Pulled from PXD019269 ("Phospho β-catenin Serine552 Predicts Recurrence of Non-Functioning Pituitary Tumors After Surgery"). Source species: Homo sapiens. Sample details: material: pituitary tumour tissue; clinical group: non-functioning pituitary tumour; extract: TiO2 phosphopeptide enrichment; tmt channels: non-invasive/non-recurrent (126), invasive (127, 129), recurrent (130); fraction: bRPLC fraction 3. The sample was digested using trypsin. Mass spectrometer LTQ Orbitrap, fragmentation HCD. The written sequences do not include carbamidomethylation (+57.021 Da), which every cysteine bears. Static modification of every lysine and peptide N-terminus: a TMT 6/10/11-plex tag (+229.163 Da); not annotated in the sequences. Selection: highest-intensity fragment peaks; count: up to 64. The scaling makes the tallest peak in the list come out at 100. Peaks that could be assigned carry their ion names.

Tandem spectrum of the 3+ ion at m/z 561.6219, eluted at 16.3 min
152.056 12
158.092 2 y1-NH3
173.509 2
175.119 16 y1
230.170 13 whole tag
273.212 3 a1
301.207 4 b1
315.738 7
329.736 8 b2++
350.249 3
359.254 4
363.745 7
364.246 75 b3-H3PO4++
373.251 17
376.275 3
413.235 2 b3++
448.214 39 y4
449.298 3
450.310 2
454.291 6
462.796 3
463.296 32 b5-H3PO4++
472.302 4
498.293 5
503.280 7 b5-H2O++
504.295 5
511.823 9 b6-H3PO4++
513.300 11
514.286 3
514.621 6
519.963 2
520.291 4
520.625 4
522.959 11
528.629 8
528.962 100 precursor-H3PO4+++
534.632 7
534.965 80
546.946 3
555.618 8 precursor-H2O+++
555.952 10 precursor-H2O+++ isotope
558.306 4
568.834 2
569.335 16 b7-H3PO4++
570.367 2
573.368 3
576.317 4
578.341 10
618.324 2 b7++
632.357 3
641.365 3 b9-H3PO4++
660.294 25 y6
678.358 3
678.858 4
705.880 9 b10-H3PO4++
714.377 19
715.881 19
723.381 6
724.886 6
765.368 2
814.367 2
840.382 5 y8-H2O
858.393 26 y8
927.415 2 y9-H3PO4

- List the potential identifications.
  AKS[Phospho]PTPDGSER
Match confidence: 98%
Not ruled out: -

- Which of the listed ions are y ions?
  y1, y4, y6 and y8.

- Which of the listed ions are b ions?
  b1, b2, b3 and b7.